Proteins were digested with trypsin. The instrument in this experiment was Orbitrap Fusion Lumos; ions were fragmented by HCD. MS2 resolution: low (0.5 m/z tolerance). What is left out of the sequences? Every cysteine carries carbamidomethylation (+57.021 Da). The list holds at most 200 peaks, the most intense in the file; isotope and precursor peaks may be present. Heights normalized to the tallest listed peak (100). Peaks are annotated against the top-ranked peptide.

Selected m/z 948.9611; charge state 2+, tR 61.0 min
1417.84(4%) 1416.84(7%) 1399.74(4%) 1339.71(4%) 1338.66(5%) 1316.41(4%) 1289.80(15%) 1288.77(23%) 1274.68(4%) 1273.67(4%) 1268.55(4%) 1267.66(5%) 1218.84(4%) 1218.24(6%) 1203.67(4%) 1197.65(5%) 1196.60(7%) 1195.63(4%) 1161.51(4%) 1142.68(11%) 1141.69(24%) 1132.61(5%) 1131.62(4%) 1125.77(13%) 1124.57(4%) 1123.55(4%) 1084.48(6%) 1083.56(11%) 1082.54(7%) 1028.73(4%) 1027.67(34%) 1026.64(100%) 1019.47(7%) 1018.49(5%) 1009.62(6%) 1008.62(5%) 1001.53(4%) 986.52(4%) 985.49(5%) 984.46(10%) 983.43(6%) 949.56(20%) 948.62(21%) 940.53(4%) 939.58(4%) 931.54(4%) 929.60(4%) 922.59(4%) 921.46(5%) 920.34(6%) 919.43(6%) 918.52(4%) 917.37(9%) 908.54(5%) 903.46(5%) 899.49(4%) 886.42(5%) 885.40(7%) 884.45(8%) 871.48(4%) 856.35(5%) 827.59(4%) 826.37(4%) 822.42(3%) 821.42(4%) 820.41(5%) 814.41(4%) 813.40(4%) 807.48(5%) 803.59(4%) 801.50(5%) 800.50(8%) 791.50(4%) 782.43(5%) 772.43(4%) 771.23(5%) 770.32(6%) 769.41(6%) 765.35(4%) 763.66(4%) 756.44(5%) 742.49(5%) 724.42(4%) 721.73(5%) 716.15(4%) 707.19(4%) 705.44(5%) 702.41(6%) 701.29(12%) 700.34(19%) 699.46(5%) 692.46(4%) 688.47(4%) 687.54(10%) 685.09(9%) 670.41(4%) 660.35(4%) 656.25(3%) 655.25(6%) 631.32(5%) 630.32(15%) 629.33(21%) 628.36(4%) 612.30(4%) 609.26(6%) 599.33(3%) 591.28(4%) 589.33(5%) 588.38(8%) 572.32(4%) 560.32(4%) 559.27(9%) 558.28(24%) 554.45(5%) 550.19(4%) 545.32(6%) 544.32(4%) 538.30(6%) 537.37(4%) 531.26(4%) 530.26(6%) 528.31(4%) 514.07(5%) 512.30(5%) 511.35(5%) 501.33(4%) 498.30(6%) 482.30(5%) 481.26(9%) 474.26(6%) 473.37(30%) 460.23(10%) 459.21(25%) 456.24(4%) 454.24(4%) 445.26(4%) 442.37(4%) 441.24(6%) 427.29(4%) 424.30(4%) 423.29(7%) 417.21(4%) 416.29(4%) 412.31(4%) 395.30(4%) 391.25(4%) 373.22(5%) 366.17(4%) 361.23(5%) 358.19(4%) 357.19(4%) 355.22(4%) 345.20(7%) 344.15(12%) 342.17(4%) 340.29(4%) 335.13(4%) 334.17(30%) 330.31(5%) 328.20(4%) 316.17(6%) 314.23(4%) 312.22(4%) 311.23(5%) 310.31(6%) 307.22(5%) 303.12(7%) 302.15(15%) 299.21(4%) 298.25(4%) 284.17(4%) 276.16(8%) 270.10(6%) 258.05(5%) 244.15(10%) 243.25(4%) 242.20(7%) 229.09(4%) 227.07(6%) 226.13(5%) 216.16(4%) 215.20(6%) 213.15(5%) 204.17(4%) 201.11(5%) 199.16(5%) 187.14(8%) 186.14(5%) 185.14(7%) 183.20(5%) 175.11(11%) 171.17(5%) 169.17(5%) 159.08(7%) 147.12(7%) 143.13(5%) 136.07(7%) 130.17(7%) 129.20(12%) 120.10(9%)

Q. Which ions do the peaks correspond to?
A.
ion	m/z
y9	1026.64
y9 iso1	1027.67
b3	334.17
y4	473.37
y10	1141.69
y11	1288.77
y11 iso1	1289.80
y10 iso1	1142.68
y1	175.11
y6	687.54
imm(F)	120.10
b4	481.26
b2	187.14
y5	588.38
y7	800.50
a2	159.08
y12	1416.84
b3-H2O	316.17
b5	609.26
y9-NH3	1009.62
y4 iso1	474.26
y7 iso1	801.50
b2-H2O	169.17
y9-H2O	1008.62
b6	756.44
y12 iso1	1417.84
y8	929.60
b5-H2O	591.28
b7	871.48
y6 iso1	688.47
y3	416.29
y6-NH3	670.41

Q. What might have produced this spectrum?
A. DAM[Oxidation]FQFDPEIVDGLKR - confident

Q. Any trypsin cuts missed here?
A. Missed sites: 1, after K15.